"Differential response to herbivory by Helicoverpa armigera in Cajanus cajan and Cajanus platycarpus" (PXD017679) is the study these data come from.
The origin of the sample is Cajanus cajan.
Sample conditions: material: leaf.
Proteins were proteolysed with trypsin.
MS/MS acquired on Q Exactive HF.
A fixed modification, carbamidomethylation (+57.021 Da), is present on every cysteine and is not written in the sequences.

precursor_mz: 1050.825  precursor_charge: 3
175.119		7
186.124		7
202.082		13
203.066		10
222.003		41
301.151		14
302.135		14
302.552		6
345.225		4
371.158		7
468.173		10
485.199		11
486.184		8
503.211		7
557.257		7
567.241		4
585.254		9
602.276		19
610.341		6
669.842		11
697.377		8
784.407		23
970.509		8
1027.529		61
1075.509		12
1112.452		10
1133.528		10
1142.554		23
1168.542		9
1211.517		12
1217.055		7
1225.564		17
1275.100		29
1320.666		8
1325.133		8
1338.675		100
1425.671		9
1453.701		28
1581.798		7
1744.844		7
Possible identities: {"SDVSNVVNADEFEYKDPVDGSVSSHQGIR": 0.99}
Modified residues: none; Elemental formula: C133H204N38O51; Explained intensity: 78%; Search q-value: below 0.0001; Source protein: phosphoglucomutase (alpha-D-glucose-1,6-bisphosphate-dependent) (KK1_016050, A0A151T3C9); Residues: 445-473; Protein's organism: Cajanus cajan; Residues the ladder does not order: S1-D2, S4-N5, A9-D10, E11-Y14, P17-V18, S21-V22, H25-Q26, G27-I28
Peak assignments: 175.119 y1; 202.082 int SN; 203.066 b2; 301.151 int VSN; 302.135 b3; 345.225 y3; 371.158 b4-H2O; 485.199 b5-H2O; 486.184 b5-NH3; 503.211 b5; 585.254 b6-NH3; 602.276 b6; 610.341 y5; 669.842 y13(2+); 697.377 y6; 784.407 y7; 970.509 y9; 1027.529 y10; 1075.509 y19(2+); 1142.554 y11; 1168.542 y21(2+); 1217.055 y22-NH3(2+); 1225.564 y22(2+); 1275.100 y23(2+); 1320.666 y13-H2O; 1338.675 y13; 1453.701 y14; 1581.798 y15